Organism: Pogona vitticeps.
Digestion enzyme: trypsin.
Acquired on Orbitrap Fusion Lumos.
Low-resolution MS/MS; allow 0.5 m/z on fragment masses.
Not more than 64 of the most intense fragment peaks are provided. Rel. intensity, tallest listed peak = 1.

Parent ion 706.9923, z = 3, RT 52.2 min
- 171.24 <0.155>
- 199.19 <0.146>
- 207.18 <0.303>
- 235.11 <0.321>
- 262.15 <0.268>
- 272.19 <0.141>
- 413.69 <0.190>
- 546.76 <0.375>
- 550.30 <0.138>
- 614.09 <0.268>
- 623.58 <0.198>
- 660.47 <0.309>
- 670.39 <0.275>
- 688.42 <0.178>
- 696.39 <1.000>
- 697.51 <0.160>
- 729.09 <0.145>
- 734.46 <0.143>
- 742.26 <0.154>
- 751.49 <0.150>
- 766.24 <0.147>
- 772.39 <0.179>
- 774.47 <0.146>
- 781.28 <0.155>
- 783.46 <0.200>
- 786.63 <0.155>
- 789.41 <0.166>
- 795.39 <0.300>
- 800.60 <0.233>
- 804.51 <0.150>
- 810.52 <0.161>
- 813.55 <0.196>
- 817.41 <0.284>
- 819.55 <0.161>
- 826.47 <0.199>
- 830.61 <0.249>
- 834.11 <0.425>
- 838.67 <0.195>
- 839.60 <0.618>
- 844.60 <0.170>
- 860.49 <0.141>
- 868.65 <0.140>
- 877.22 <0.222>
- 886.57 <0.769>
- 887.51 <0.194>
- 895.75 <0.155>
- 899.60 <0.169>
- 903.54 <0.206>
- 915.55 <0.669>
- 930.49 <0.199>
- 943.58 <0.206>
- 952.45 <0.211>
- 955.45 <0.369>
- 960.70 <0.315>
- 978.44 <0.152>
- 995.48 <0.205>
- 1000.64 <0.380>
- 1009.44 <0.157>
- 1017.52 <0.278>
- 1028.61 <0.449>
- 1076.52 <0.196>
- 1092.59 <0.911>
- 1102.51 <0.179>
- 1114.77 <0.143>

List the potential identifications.
#1 SFIPKDSQNFC(cam)VPC(cam)YEK [99%]

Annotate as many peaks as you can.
{"207.18": "a2", "235.11": "b2", "670.39": "b6-H2O", "688.42": "b6", "696.39": "y5", "697.51": "y5 isotope", "795.39": "y6", "886.57": "y14++", "903.54": "b8", "955.45": "y7", "1017.52": "b9", "1102.51": "y8"}

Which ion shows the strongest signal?
The peak at m/z 696.39 is y5: the last 5 residues (PCYEK), charge 1+.

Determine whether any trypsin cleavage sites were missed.
1, after K5.

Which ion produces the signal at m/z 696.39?
m/z 696.39 is y5: the last 5 residues (PCYEK), charge 1+.

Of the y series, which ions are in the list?
y5, y6, y7, y8 and y14.